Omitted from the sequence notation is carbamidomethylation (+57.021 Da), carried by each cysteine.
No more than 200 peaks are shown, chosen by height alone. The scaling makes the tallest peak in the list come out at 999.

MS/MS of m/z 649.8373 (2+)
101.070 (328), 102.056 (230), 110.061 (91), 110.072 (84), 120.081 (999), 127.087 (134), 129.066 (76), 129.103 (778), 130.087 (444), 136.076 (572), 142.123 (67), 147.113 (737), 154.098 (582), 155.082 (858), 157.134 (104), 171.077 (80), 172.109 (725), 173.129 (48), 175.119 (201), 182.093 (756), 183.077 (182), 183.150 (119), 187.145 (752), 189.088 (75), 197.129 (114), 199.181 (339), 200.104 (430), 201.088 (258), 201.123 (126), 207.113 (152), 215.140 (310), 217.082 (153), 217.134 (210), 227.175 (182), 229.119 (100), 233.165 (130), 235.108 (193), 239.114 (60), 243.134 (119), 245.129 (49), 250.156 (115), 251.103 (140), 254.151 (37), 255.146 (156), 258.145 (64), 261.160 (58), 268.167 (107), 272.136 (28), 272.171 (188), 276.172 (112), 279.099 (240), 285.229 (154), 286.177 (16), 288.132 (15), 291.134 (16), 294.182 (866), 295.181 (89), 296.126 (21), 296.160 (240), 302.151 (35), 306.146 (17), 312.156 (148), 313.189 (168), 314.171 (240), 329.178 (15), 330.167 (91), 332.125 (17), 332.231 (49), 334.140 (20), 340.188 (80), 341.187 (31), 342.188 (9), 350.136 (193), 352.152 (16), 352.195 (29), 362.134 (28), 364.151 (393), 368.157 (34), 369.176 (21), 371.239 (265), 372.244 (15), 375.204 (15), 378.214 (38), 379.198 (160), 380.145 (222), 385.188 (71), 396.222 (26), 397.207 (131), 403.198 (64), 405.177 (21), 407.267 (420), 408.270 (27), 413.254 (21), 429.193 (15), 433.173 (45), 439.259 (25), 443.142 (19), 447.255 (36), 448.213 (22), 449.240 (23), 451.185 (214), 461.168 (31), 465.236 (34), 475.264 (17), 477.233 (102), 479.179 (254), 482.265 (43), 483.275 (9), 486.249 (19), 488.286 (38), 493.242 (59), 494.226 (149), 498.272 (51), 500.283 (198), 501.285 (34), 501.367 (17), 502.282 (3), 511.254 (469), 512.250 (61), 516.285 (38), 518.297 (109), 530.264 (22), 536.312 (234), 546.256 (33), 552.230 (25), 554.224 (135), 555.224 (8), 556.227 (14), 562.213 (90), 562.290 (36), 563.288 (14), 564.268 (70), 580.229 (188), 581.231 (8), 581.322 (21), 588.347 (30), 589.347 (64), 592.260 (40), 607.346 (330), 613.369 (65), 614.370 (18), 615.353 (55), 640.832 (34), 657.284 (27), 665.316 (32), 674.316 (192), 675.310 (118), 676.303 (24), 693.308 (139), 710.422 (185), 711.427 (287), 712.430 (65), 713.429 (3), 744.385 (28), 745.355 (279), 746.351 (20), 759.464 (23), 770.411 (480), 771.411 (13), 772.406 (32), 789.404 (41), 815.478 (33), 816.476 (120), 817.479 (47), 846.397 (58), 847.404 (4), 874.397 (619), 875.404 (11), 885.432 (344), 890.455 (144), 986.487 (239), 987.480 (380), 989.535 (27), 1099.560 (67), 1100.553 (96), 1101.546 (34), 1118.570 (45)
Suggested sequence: QALTDYAELFK 99%
Modified residues: none
Molecular formula: C60H91N13O19
Mass error: +3.6 ppm
Share of listed intensity explained: 65%
Bonds covered: 9 of 10
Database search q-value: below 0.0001
Source protein: Sugar ABC transporter substrate-binding protein (FUT82_05780, A0AAE6M7A2)
Observed mass: 1297.660 Da
Residues whose order the peaks leave open: Q1-A2
Annotation: {"147.113": "y1", "294.182": "y2", "407.267": "y3", "536.312": "y4", "607.346": "y5", "770.411": "y6", "885.432": "y7", "986.487": "y8", "200.104": "b2", "313.189": "b3", "129.103": "y1-H2O", "130.087": "y1-NH3", "276.172": "y2-H2O", "518.297": "y4-H2O", "182.093": "b2-H2O", "183.077": "b2-NH3", "295.181": "b3-H2O", "296.160": "b3-NH3", "396.222": "b4-H2O", "397.207": "b4-NH3", "511.254": "b5-H2O", "674.316": "b6-H2O", "745.355": "b7-H2O", "874.397": "b8-H2O", "987.480": "b9-H2O", "101.070": "a1", "172.109": "a2", "640.832": "precursor-H2O++", "187.145": "int(LT-CO)", "189.088": "int(TD-CO)", "197.129": "int(LT-H2O)", "201.088": "int(AE)", "207.113": "int(YA-CO)", "215.140": "int(LT)", "217.082": "int(TD)", "233.165": "int(LF-CO)", "235.108": "int(YA)", "243.134": "int(EL)", "251.103": "int(DY-CO)", "261.160": "int(LF)", "268.167": "int(ALT-H2O)", "279.099": "int(DY)", "286.177": "int(ALT)", "312.156": "int(LTD-H2O)", "314.171": "int(AEL)", "330.167": "int(LTD)", "350.136": "int(DYA)", "362.134": "int(TDY-H2O)", "364.151": "int(YAE)", "380.145": "int(TDY)", "451.185": "int(TDYA)", "477.233": "int(YAEL)", "479.179": "int(DYAE)", "102.056": "imm. E", "120.081": "imm. F", "136.076": "imm. Y", "408.270": "y3 isotope", "771.411": "y6 isotope", "875.404": "b8-H2O isotope"}

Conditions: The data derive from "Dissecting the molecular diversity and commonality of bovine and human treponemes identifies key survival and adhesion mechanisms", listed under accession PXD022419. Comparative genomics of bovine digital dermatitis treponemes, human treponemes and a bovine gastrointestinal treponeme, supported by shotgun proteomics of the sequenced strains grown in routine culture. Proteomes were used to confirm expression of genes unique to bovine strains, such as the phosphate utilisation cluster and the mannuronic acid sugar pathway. Sample conditions: material: cell pellet. The digestion used trypsin. Instrument for these spectra: Q Exactive.